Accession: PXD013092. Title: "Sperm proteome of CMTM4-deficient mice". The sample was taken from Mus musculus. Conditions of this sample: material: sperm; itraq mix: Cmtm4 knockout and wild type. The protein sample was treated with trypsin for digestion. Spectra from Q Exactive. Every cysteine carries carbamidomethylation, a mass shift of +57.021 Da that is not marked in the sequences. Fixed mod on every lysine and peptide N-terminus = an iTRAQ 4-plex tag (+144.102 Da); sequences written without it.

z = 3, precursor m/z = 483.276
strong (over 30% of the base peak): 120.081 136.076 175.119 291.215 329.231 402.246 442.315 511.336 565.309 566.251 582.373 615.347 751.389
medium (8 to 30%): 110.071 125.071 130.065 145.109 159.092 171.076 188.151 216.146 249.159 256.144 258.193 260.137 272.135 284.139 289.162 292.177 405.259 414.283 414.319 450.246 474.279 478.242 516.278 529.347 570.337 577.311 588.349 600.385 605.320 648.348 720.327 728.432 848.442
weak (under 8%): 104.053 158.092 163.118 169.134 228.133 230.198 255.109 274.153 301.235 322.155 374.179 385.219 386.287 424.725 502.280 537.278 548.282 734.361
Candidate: ALLSAPWYLNR
Assignment confidence: very high
Molecular formula: C66[13C]3H106N17[15N]O16
Calculated monoisotopic mass: 1446.8105 Da
Share of listed intensity explained: 58%
Protein: Beta-hexosaminidase subunit alpha (Hexa, P29416)
Protein positions: 413-423
Protein's organism: Mus musculus
Stretches of unproven order: none
Peak labels: 175.119: y1, 289.162: y2, 402.246: y3, 565.309: y4, 751.389: y5, 848.442: y6, 424.725: y6++, 216.146: b1, 329.231: b2, 442.315: b3, 529.347: b4, 600.385: b5, 158.092: y1-NH3, 272.135: y2-NH3, 385.219: y3-NH3, 548.282: y4-NH3, 734.361: y5-NH3, 511.336: b4-H2O, 582.373: b5-H2O, 188.151: a1, 301.235: a2, 414.319: a3, 228.133: int(LN), 256.144: int(PW-CO), 284.139: int(PW), 136.076: immonium Y, 159.092: immonium W, 145.109: intact tag